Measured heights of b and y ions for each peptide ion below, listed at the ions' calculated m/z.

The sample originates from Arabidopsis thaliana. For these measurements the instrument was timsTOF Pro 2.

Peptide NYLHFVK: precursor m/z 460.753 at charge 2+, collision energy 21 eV
-----
- 528.2565|69% (b4)
- 530.3085|97% (y4)
- 643.3926|66% (y5)
- 675.3250|100% (b5)
- 774.3933|44% (b6)
-----

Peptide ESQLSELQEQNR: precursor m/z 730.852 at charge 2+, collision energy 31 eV
-----
- 417.2205|91% (y3)
- 546.2631|81% (y4)
- 674.2991|70% (b6)
- 674.3217|64% (y5)
- 787.3832|100% (b7)
- 787.4057|40% (y6)
- 916.4483|65% (y7)
- 1003.4803|67% (y8)
- 1116.5643|48% (y9)
-----

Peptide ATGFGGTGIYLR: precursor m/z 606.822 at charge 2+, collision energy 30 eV
-----
- 621.3719|70% (y5)
- 722.4196|79% (y6)
- 779.4410|51% (y7)
- 836.4625|100% (y8)
- 983.5309|38% (y9)
- 1040.5524|91% (y10)
-----

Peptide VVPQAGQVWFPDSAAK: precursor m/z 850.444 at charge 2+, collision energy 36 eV
-----
- 376.2191|100% (y4)
- 495.2926|83% (b5)
- 588.2988|63% (y6)
- 680.3726|94% (b7)
- 779.4410|79% (b8)
- 921.4465|61% (y8)
- 965.5203|47% (b9)
- 1205.5950|53% (y11)
- 1276.6321|40% (y12)
- 1404.6907|64% (y13)
- 1501.7434|72% (y14)
-----